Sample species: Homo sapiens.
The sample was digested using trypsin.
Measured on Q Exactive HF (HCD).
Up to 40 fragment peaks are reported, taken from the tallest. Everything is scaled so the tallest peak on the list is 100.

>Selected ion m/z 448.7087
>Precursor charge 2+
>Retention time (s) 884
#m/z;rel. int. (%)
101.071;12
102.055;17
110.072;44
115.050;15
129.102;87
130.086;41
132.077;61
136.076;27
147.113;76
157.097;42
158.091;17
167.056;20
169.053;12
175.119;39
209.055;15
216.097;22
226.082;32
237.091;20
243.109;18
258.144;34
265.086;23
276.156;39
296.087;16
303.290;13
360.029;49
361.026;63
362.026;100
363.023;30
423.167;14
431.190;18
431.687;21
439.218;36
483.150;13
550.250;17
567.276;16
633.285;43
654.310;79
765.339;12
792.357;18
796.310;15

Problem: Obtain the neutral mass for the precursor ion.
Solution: Mass (neutral) 895.403 Da, computed as (m/z − 1.00728) × 2.

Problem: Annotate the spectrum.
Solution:
101.071  Q immonium
102.055  E immonium
129.102  y1-H2O
130.086  y1-NH3
136.076  Y immonium
147.113  y1
226.082  b2-NH3
243.109  b2
258.144  y2-H2O
276.156  y2
439.218  y3
550.250  y4-NH3
567.276  y4
654.310  y5
765.339  y6-NH3

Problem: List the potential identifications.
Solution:
1. NQSQYEK: secure